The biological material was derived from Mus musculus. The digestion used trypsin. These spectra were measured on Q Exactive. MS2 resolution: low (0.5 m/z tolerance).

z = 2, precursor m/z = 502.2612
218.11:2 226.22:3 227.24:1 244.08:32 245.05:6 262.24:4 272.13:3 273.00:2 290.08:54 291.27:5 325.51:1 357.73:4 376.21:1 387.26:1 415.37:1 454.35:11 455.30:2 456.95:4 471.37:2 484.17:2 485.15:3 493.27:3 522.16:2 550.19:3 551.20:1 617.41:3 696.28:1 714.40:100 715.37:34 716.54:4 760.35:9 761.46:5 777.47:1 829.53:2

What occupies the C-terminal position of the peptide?
Arginine, R.

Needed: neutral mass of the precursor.
M = (m/z − 1.00728) × 2 = 1002.508 Da.

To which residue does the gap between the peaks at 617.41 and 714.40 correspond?
Gap of 96.99 observed, consistent with residue mass 97.05 for proline (P).

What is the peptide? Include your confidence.
  SSDPNKLSR (0.98)

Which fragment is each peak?
272.13 b3-H2O
290.08 b3
357.73 y6++
387.26 b4
484.17 b5-NH3
493.27 prec-H2O++
617.41 y5
714.40 y6
715.37 y6 isotope

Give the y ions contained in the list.
y5 and y6.